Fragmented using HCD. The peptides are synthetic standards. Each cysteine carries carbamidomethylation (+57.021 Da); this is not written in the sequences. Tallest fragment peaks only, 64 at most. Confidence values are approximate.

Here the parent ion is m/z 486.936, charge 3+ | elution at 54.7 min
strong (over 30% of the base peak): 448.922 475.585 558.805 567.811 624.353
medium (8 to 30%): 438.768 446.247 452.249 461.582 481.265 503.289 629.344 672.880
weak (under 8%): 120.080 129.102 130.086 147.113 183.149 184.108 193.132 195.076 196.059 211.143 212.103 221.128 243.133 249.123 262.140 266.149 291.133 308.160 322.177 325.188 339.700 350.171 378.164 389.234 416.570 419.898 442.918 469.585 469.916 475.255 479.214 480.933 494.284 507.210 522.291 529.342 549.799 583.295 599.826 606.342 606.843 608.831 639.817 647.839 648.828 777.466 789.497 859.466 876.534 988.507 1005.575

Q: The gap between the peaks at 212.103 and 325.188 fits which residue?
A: Observed 113.085, residue mass 113.084, matched to leucine or isoleucine (L/I).

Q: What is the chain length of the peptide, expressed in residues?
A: The peptide is 12 residues long.

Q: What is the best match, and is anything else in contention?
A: NPIEEVVRFLDK, confident

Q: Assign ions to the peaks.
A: imm F = 120.08, y1-H2O = 129.10, y1-NH3 = 130.09, y1 = 147.11, int. PI-CO = 183.15, a2 = 184.11, b2-NH3 = 195.08, int. PI = 211.14, b2 = 212.10, int. IE = 243.13, y2 = 262.14, b3-NH3 = 308.16, b3 = 325.19, y5++ = 339.70, y6++ = 389.23, y10+++ = 416.57, y7++ = 438.77, y11+++ = 448.92, precursor-H2O+++ = 480.93, precursor-NH3+++ = 481.27, y8-H2O++ = 494.28, y8++ = 503.29, y4 = 522.29, y9-H2O++ = 558.81, y9++ = 567.81, y10++ = 624.35, b11-H2O++ = 647.84, y11++ = 672.88, y6 = 777.47, y7 = 876.53, y8 = 1005.58